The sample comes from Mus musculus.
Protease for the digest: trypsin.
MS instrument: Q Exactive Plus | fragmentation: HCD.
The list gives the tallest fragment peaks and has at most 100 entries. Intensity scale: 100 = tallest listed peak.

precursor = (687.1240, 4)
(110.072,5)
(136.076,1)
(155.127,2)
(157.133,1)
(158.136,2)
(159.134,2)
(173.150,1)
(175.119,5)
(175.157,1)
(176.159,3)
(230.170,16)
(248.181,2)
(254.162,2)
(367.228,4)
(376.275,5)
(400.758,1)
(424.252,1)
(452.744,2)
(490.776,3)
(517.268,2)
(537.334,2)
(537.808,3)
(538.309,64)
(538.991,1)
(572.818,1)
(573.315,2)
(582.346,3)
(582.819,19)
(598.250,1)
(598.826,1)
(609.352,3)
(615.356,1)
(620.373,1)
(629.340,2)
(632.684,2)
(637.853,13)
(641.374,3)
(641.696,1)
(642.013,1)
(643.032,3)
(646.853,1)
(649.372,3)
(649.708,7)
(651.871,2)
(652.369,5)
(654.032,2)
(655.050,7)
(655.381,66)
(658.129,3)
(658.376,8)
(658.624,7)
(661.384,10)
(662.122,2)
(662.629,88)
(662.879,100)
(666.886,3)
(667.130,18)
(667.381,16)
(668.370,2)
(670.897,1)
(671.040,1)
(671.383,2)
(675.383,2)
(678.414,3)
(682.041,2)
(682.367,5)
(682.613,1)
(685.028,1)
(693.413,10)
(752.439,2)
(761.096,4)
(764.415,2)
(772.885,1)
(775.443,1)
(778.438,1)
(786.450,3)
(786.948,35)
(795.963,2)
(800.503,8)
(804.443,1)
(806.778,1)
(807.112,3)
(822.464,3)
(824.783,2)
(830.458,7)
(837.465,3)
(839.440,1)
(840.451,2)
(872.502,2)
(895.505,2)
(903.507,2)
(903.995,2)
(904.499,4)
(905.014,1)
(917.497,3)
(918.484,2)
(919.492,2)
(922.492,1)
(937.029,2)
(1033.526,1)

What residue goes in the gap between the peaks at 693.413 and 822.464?
The step is 129.051; glutamate (E) has residue mass 129.043 and matches it.

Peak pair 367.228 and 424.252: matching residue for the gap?
Gap 57.024: glycine (G), residue mass 57.021.

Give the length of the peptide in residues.
A total of 17 residues.

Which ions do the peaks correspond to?
110.072 imm H, 136.076 imm Y, 230.170 cleaved tag, 367.228 b1, 376.275 y1, 424.252 b2, 452.744 b6++, 517.268 b7++, 537.334 b3, 538.309 y7++, 572.818 y8-H3PO4++, 573.315 y8-H3PO4++ isotope, 620.373 b4-H2O, 642.013 b12+++, 662.629 precursor-H3PO4++++, 662.879 precursor-H3PO4++++ isotope, 682.613 precursor-H2O++++, 685.028 b13+++, 693.413 y4, 752.439 b9++, 775.443 b5, 786.948 b10-H3PO4++, 804.443 y5-H2O, 822.464 y5, 937.029 y12-H3PO4++, 1033.526 b7

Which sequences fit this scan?
[TMT6plex]-HGLTHEELK[TMT6plex]S[Phospho]PREPGYK[TMT6plex] (confident)

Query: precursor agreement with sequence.
+1.8 ppm, based on a calculated m/z of 687.1228.

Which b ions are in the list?
b1, b2, b3, b5, b6, b7, b9, b12 and b13.

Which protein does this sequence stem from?
Thyroid hormone receptor-associated protein 3 (Thrap3, Q569Z6), residues 686 to 702.